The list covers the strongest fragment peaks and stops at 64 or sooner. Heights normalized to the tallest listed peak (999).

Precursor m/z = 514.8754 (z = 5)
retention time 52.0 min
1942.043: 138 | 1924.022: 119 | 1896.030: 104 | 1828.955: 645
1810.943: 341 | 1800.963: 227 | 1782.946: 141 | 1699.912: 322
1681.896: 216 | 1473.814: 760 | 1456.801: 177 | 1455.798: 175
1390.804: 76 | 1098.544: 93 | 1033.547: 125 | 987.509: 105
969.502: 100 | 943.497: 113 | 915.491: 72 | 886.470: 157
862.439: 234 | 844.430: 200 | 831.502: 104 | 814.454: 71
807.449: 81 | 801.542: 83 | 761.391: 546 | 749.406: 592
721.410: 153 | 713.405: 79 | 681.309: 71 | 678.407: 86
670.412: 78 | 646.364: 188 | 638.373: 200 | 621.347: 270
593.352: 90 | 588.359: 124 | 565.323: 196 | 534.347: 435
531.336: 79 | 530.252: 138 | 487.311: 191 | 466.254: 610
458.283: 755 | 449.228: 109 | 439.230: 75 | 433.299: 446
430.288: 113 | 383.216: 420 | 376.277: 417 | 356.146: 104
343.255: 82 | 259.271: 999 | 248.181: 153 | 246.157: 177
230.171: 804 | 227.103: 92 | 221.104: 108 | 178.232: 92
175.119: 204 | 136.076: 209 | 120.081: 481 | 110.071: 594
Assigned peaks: 230.171 intact tag; 1473.814 b8; 458.283 b2; 1828.955 b11; 466.254 y4-CH4SO; 110.071 Imm-H; 749.406 b4; 383.216 y3; 1810.943 b11-H2O; 1699.912 b10; 621.347 b3; 1800.963 a11; 1681.896 b10-H2O; 136.076 Imm-Y; 175.119 y1; 565.323 y5-CH4SO; 487.311 EK[TMT6plex] internal; 246.157 y2; 1456.801 b8-NH3; 1455.798 b8-H2O; 886.470 b5; 721.410 a4; 1942.043 b12; 530.252 y4; 1033.547 y9-CH4SO; 588.359 TEK[TMT6plex] internal; 1924.022 b12-H2O; 430.288 a2; 987.509 b6; 356.146 PEE internal; 969.502 b6-H2O; 1098.544 b7-H2O; 227.103 PE internal; 593.352 a3; 678.407 y6-CH4SO; 343.255 b1; 807.449 y7-CH4SO; 713.405 EK[TMT6plex]PE internal; 1390.804 y10-CH4SO
Ranking:
1. [TMT6plex]-LDYQHTEK[TMT6plex]PEELVM[Oxidation]HAR | 99%
PTMs: a TMT 6/10/11-plex tag on the N-terminus, a TMT 6/10/11-plex tag on K8 and oxidation on M14 | Formula: C107[13C]8H182N28[15N]2O34S | Theoretical neutral mass: 2569.3365 Da | Mass error: +1.6 ppm | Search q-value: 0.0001 | Protein's organism: Bacillus subtilis | Precursor neutral mass: 2569.341 Da
Probably mixed in: [TMT6plex]-SLTDDTFTGK[TMT6plex] (3+, m/z 514.95): 376.277 y1; 433.299 y2; 531.336 b3; 534.347 y3; 646.364 b4; 761.391 b5; 862.439 b6

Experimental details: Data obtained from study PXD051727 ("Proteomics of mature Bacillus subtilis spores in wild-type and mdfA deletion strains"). Organism: Bacillus subtilis PY79. Conditions of this sample: strain: PY79; material: mature spores; extract: high pH reversed-phase peptide fraction; fraction: 3. The digest was prepared with trypsin. Instrument for these spectra: Orbitrap Fusion.